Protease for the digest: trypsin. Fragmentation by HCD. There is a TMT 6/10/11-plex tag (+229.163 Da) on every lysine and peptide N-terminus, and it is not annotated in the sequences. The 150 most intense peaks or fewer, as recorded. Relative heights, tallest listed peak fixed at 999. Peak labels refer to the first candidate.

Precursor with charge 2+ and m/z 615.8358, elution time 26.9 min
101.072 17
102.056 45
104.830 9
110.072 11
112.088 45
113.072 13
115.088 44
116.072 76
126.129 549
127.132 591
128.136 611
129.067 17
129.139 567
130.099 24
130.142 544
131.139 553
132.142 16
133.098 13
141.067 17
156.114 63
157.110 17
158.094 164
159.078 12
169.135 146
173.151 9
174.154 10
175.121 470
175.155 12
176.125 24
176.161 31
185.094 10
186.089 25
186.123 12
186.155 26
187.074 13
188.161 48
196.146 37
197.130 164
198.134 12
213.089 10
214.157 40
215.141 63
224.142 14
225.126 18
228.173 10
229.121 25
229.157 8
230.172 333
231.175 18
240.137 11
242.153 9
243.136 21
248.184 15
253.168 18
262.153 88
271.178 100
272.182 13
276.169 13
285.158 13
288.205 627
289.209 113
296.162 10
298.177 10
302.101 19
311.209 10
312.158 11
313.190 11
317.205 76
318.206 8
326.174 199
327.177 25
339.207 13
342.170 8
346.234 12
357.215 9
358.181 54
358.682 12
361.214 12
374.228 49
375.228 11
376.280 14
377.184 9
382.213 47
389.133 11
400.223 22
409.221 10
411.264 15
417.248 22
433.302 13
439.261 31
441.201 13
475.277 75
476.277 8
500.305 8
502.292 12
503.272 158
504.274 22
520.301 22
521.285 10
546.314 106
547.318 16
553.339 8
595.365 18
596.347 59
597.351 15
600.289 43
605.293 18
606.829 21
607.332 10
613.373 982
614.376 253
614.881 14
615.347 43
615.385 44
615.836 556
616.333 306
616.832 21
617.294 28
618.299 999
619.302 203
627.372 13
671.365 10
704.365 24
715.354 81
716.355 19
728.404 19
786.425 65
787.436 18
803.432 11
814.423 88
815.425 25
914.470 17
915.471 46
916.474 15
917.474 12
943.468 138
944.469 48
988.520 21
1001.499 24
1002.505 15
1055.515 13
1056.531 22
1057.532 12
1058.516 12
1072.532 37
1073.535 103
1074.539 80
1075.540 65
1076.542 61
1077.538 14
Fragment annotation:
175.121,y1 +R
288.205,y2 +I
417.248,y3 +E
613.373,y5 +PV
728.404,y6 +D
914.470,y8 +GE
317.205,b1 +S
374.228,b2 +G
503.272,b3 +E
618.299,b4 +D
715.354,b5 +P
814.423,b6 +V
943.468,b7 +E
157.110,y1-H2O
158.094,y1-NH3
271.178,y2-NH3
400.223,y3-NH3
595.365,y5-H2O
596.347,y5-NH3
600.289,b4-H2O
346.234,a2
475.277,a3
786.425,a6
915.471,a7
606.829,p-H2O(2+)
615.836,p(2+)
159.078,int GE-CO
169.135,int PV-CO
185.094,int DP-CO
187.074,int GE
197.130,int PV
213.089,int DP
215.141,int EI-CO
225.126,int EI-H2O
229.121,int VE
243.136,int EI
302.101,int GED
312.158,int DPV
326.174,int PVE
439.261,int PVEI
441.201,int EDPV
102.056,immonium E
112.088,immonium R-NH3
230.172,intact tag
126.129,reporter ion
127.132,reporter ion
128.136,reporter ion
129.139,reporter ion
130.142,reporter ion
131.139,reporter ion
132.142,reporter ion M+1
176.125,y1 M+1
198.134,int PV M+1
231.175,intact tag M+1
272.182,y2-NH3 M+1
289.209,y2 M+1
318.206,b1 M+1
327.177,int PVE M+1
375.228,b2 M+1
476.277,a3 M+1
504.274,b3 M+1
597.351,y5-NH3 M+1
607.332,p-H2O(2+) M+1
614.376,y5 M+1
615.385,y5 M+2
616.333,p(2+) M+1
616.832,p(2+) M+2
619.302,b4 M+1
716.355,b5 M+1
815.425,b6 M+1
916.474,a7 M+1
917.474,a7 M+2
944.469,b7 M+1
Candidate peptides:
- SGEDPVEIR	99%
Chemical formula: C49[13C]4H88N13[15N]O19 | Calculated mass: 1229.6455 Da | Intensity explained: 85% | Precursor neutral mass: 1229.657 Da